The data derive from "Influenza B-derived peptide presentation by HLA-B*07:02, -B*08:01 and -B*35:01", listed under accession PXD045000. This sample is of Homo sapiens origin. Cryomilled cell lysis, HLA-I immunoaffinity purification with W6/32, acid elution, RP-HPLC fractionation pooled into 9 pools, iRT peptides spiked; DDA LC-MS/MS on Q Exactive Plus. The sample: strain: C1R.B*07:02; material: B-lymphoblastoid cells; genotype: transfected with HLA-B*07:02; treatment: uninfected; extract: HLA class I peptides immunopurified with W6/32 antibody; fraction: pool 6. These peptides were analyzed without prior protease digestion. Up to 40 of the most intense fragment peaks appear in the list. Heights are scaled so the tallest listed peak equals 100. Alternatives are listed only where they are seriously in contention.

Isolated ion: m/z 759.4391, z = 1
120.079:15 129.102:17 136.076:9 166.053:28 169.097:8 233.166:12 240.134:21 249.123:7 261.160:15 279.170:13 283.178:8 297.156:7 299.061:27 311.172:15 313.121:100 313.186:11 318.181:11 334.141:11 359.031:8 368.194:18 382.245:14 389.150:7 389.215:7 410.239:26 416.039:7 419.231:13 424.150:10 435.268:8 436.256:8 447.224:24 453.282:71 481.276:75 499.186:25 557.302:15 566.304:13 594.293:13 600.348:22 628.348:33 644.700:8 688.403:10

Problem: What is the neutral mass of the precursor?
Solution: 758.432 Da, i.e. (m/z − 1.00728) × 1.

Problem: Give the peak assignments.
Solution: 279.170: y2 +FL, 688.403: y7, 169.097: b2 +AP, 240.134: b3 +A, 311.172: b4 +A, 368.194: b5 +G, 481.276: b6 +L, 628.348: b7 +F, 261.160: y2-H2O, 283.178: a4, 453.282: a6, 600.348: a7, 297.156: internal PAAG, 313.186: internal AAGL, 318.181: internal GLF, 410.239: internal PAAGL, 120.079: imm. F

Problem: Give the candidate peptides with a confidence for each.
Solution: APAAGLFL
Match probability: 95%

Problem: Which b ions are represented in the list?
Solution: b2, b3, b4, b5, b6 and b7.

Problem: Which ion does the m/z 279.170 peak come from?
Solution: The ion y2 gives the peak at m/z 279.170; it corresponds to the last 2 residues (FL), charge 1+.